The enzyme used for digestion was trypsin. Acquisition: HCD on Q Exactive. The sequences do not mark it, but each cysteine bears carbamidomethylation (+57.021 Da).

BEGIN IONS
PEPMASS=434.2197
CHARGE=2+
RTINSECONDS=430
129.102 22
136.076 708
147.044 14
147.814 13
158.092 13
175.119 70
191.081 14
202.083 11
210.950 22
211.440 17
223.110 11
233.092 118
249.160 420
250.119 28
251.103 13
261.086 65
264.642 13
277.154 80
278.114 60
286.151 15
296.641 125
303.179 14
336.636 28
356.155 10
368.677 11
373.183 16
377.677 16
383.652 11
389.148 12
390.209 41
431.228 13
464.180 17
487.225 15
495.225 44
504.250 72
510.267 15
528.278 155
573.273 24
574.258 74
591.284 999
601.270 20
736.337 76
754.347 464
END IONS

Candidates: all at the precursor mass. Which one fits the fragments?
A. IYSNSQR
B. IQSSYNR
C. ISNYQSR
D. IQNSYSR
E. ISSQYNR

The answer is A.

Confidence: 0.99
Assigned peaks: {"immonium Y": 136.076, "y1-NH3": 158.092, "y1": 175.119, "internal SN": 202.083, "internal YS-CO": 223.110, "internal YS-H2O": 233.092, "a2": 249.160, "internal YS": 251.103, "b2": 277.154, "y2-NH3": 286.151, "y2": 303.179, "y3-NH3": 373.183, "y6++": 377.677, "y3": 390.209, "y4-NH3": 487.225, "y4": 504.250, "y5-H2O": 573.273, "y5-NH3": 574.258, "y5": 591.284, "y6-H2O": 736.337, "y6": 754.347}